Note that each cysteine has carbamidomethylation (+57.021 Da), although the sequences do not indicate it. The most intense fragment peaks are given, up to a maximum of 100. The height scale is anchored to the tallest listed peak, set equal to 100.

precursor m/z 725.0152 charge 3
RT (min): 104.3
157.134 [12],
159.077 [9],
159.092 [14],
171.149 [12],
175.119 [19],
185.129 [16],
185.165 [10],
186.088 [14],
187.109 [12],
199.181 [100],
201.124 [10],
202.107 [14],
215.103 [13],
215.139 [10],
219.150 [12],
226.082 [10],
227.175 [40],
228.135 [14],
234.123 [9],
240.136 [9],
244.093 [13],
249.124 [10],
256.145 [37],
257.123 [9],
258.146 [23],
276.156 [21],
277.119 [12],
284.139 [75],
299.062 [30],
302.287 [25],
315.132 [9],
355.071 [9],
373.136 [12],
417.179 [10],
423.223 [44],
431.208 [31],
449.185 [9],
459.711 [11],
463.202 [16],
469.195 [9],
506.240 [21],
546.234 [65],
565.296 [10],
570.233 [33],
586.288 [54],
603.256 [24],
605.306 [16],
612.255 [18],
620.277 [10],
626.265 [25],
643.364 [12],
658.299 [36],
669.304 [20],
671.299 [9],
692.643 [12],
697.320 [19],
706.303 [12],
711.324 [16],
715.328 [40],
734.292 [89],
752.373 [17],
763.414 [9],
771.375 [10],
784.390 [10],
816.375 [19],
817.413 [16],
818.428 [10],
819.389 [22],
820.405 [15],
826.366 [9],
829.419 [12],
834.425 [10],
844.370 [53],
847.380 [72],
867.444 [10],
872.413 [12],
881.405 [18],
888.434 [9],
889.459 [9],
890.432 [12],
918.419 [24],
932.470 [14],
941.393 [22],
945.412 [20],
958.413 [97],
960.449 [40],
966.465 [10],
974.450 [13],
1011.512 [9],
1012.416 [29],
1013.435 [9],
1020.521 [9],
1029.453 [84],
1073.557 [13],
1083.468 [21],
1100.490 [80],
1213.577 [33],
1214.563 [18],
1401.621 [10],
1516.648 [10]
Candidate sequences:
- LLPWFDGMLAANEEYFEK, almost certain
Modified residues: none
Formula: C103H145N21O29S
Monoisotopic mass: 2172.0238 Da
Share of listed intensity explained: 51%
Bond coverage: 13 of 17
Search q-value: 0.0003
Source protein: fructose-bisphosphate aldolase (Esi_0138_0072, D7FJY2)
Location: 71-88
Peak assignments:
199.18 → a2
958.41 → y7
734.29 → int. PWFDGM
1029.45 → y8
1100.49 → y9
546.23 → int. PWFD
586.29 → y4
844.37 → y6
423.22 → y3
715.33 → y5
227.18 → b2
960.45 → b8
1213.58 → y10
431.21 → int. PWF
1012.42 → y8-NH3
603.26 → int. PWFDG
258.15 → y2-H2O
941.39 → y7-NH3
276.16 → y2
1083.47 → y9-NH3
697.32 → y5-H2O
159.09 → immonium W
932.47 → a8
1073.56 → b9
373.14 → int. NEE
829.42 → b7
1516.65 → y13
1401.62 → y12
417.18 → int. DGML
826.37 → y6-H2O
315.13 → int. ANE
449.19 → int. WFD
257.12 → int. AAN

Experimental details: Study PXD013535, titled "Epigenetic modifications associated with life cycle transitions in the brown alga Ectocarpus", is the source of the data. The sample under study is from Ectocarpus siliculosus. Digestion was done with trypsin. The instrument in this experiment was Q Exactive HF-X; ions were fragmented by HCD.